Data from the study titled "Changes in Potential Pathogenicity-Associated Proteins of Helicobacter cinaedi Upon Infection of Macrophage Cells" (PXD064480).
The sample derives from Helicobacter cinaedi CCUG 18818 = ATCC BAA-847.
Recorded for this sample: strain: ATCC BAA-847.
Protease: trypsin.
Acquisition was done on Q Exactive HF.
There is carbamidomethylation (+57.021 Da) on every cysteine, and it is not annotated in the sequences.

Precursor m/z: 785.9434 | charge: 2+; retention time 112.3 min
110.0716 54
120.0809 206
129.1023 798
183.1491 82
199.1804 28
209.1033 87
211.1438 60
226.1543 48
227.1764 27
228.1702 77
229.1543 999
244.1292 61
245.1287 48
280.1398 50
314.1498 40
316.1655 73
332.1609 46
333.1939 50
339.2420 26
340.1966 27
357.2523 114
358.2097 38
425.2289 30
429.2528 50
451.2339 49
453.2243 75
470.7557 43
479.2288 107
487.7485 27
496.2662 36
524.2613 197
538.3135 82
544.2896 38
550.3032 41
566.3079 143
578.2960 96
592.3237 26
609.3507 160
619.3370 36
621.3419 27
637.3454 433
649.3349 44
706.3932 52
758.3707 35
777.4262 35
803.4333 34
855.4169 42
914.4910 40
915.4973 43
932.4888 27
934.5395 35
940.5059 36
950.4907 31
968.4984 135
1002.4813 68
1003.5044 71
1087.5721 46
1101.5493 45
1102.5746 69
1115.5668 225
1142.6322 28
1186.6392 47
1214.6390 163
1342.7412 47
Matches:
1. LPFAHAPSFFVKPL (99%)
Explained intensity: 70%
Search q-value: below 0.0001
Neutral mass: 1569.872 Da
Peak assignments: 110.0716 = H immonium, 120.0809 = F immonium, 183.1491 = a2+, 209.1033 = internal AH, 211.1438 = b2+, 226.1543 = internal KP, 228.1702 = internal VK, 229.1543 = y2+, 245.1287 = internal PF, 280.1398 = internal AHA, 314.1498 = internal PSF-H2O, 316.1655 = internal PFA, 332.1609 = internal PSF, 357.2523 = y3+, 358.2097 = b3+, 429.2528 = b4+, 453.2243 = internal PFAH, 479.2288 = internal PSFF, 524.2613 = internal PFAHA, 538.3135 = a5+, 566.3079 = b5+, 578.2960 = internal PSFFV, 609.3507 = a6+, 619.3370 = b6-H2O+, 637.3454 = b6+, 706.3932 = internal PSFFVK, 777.4262 = prec-NH3++, 934.5395 = y8+, 940.5059 = a9+, 950.4907 = b9-H2O+, 968.4984 = b9+, 1087.5721 = a10+, 1115.5668 = b10+, 1142.6322 = y10+, 1186.6392 = a11+, 1214.6390 = b11+, 1342.7412 = b12+